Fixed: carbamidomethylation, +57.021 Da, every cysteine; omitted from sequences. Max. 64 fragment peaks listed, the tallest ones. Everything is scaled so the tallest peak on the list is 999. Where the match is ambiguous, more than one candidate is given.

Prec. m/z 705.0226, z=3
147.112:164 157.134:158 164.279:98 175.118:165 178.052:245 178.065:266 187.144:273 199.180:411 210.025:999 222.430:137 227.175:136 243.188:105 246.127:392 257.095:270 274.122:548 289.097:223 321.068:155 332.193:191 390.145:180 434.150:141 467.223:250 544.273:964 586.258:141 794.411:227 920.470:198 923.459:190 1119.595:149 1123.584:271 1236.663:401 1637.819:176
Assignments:
ion	m/z
y1	147.112
IL-CO internal	199.180
IL internal	227.175
a2	246.127
b2	274.122
CQ internal	289.097
CC internal	321.068
y3	332.193
CQT internal	390.145
b3	434.150
SIEH internal	467.223
y5	544.273
y7	794.411
y16^2	920.470
y8	923.459
y10	1123.584
y11	1236.663
Possible peptides:
1. LCCQTTILSIEHLPDNAK	99%
Error: +5.5 ppm | Intensity explained: 61% | Backbone bonds with an ion: 9 of 17 | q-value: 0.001 | Protein: Pentacotripeptide-repeat region of PRORP domain-containing protein (LtaPh_2017200, A0A640KET7) | Position in protein: 488-505 | Neutral mass: 2112.046 Da

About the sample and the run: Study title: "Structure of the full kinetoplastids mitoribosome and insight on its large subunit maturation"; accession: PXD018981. Organisms in this study: Leishmania tarentolae and Trypanosoma cruzi cruzi. The digest was prepared with trypsin. Analysis was carried out on Q Exactive.